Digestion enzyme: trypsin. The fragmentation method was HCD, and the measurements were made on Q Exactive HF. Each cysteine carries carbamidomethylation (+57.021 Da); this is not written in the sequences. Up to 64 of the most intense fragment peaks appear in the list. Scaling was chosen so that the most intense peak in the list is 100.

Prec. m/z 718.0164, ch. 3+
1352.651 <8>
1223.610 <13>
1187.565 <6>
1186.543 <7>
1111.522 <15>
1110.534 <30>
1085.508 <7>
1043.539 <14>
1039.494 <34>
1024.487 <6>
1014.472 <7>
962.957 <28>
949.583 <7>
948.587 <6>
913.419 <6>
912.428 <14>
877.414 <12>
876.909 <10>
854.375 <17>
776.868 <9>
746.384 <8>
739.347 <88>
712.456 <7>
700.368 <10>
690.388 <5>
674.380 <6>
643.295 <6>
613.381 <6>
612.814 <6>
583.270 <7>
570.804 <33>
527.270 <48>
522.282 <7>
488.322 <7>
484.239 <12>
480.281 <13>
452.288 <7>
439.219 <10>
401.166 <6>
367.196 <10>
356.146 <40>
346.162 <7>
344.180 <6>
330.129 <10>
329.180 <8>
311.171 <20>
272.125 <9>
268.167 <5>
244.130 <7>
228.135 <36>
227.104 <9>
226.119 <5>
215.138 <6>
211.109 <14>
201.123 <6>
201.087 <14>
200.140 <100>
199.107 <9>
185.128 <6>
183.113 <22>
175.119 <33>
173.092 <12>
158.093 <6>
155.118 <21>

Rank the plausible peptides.
1. NLTAAEAEELAGKDPDSHQR (99%)

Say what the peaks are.
158.093  y1-NH3
173.092  int. TA
175.119  y1
185.128  int. LA
200.140  a2
201.087  int. AE
211.109  b2-NH3
215.138  int. LT
228.135  b2
244.130  int. KD
272.125  int. AAE
311.171  b3-H2O
329.180  b3
330.129  int. EAE
401.166  int. AEAE
527.270  y4
583.270  b6-NH3
739.347  y6
776.868  y14++
854.375  y7
876.909  y16++
877.414  y16++ iso1
912.428  y17++
962.957  y18++
1024.487  b10-H2O
1039.494  y9
1110.534  y10
1223.610  y11
1352.651  y12

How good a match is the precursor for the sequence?
The theoretical value, m/z 718.0137, yields a relative error of +3.8 ppm.

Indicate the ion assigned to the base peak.
The peak at m/z 200.140 belongs to a2, i.e. the first 2 residues (NL), charge 1+, minus CO.